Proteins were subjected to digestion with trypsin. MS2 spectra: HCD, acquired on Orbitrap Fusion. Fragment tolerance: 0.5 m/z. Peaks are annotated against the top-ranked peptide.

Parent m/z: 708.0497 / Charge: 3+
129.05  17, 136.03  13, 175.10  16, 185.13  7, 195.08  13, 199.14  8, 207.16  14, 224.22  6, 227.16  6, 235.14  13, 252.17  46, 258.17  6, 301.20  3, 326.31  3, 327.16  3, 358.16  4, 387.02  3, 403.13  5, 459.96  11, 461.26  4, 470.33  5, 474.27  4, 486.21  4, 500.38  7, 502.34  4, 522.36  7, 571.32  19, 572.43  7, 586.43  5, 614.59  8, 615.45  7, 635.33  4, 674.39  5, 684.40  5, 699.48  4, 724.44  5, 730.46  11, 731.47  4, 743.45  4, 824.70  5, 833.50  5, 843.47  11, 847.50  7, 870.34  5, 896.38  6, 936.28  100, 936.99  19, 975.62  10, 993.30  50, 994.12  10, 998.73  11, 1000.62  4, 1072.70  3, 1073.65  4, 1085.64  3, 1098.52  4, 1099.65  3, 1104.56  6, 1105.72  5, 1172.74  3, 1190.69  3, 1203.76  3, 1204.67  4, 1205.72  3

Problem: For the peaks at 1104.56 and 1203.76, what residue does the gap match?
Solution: A gap of 99.20 fits valine (V), residue mass 99.07.

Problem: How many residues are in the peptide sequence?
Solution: Residues: 18.

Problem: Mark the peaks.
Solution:
175.10 y1 +R
474.27 y3 +WL
674.39 y5 +SL
459.96 y7++ +PF
975.62 y8 +G
1104.56 y9 +E
1203.76 y10 +V
936.28 y16++
993.30 y17++ +N
252.17 b2 +HN
1204.67 b11
235.14 b2-NH3
1000.62 b9-H2O
224.22 a2
843.47 y14-NH3++ or y14-H2O++
1105.72 y9 13C
1205.72 b11 13C

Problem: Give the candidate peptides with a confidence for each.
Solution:
1) HNPARPVFVEGPFSLWLR: high, 99%

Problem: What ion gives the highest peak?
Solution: The peak at m/z 936.28 is assigned to y16++, which represents the last 16 residues (PARPVFVEGPFSLWLR), charge 2+.

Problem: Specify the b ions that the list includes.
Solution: b2 and b11.

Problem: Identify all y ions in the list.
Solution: y1, y3, y5, y7, y8, y9, y10, y16 and y17.